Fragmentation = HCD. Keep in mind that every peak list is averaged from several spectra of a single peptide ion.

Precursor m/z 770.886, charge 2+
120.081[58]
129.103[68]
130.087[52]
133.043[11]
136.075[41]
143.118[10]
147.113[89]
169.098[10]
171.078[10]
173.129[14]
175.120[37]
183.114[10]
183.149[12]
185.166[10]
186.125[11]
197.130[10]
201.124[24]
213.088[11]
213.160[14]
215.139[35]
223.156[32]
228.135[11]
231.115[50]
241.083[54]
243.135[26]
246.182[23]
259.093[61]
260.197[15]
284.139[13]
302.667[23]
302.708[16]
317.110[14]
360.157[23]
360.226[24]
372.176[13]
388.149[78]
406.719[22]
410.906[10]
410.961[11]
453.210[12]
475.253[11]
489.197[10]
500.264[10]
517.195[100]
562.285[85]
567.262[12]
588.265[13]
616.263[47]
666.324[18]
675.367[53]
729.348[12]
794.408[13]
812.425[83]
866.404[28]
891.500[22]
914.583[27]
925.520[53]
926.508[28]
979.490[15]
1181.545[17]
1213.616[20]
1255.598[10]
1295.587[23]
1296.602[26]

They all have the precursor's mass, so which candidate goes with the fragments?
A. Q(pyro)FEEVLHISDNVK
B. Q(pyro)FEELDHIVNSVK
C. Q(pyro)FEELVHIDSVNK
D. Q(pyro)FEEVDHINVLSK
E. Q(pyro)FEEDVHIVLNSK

The answer is A. b and y ions that find a matching peak: 17 for A, 5 for B, 12 for C, 5 for D and 3 for E.

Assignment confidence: 0.99
Fragment ions:
120.081 → F immonium
129.103 → y1-18
130.087 → y1-17
147.113 → y1
173.129 → int IS-28
183.114 → int IS-18
185.166 → int VL-28
201.124 → int IS
213.160 → int VL
231.115 → a2
241.083 → int EE-18
246.182 → y2
259.093 → int EE
317.110 → int SDN
360.157 → a3
360.226 → y3
388.149 → b3
406.719 → y7^2
453.210 → int HISD
475.253 → y4
489.197 → a4
517.195 → b4
562.285 → y5
588.265 → a5
616.263 → b5
675.367 → y6
729.348 → b6
794.408 → y7-18
812.425 → y7
866.404 → b7
925.520 → y8
926.508 → y8+i
979.490 → b8
1181.545 → b10
1295.587 → b11
1296.602 → b11+i